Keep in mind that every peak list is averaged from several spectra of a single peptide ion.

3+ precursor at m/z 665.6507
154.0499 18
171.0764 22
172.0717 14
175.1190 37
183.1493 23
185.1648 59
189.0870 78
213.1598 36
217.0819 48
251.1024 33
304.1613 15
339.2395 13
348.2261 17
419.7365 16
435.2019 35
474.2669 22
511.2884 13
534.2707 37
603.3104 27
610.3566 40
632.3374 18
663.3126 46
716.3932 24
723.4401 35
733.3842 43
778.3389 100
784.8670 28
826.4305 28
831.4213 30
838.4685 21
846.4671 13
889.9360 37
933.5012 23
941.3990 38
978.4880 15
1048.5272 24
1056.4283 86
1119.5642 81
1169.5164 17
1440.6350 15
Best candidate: SEPIKGDVLN[+0.9840]YDEVMER, confident, 99%
Mods: deamidation on N10 | Elemental formula: C85H135N21O32S | Theoretical neutral mass: 1993.9303 Da | Matched intensity: 61% | Backbone bonds with an ion: 12 of 16 | Protein match: Formate acetyltransferase 1 (pflB, P09373) | Residues: 463-479 | Organism: Escherichia coli
Interpreted peaks:
154.0499 18 ?
171.0764 22 ?
172.0717 14 ?
175.1190 37 y(1)
183.1493 23 ?
185.1648 59 int. VL-CO
189.0870 78 a(2)
213.1598 36 int. VL
217.0819 48 b(2)
251.1024 33 ?
304.1613 15 y(2)
339.2395 13 int. PIK
348.2261 17 ?
419.7365 16 ?
435.2019 35 y(3)
474.2669 22 ?
511.2884 13 int. PIKGD
534.2707 37 y(4)
603.3104 27 ?
610.3566 40 int. PIKGDV
632.3374 18 ?
663.3126 46 y(5)
716.3932 24 ?
723.4401 35 ?
733.3842 43 ?
778.3389 100 y(6)
784.8670 28 y(13)++
826.4305 28 b(8)
831.4213 30 ?
838.4685 21 ?
846.4671 13 ?
889.9360 37 y(15)++
933.5012 23 ?
941.3990 38 y(7)
978.4880 15 ?
1048.5272 24 ?
1056.4283 86 y(8)
1119.5642 81 ?
1169.5164 17 y(9)
1440.6350 15 y(12)

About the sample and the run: Sample from Escherichia coli. Method used for fragmentation: HCD.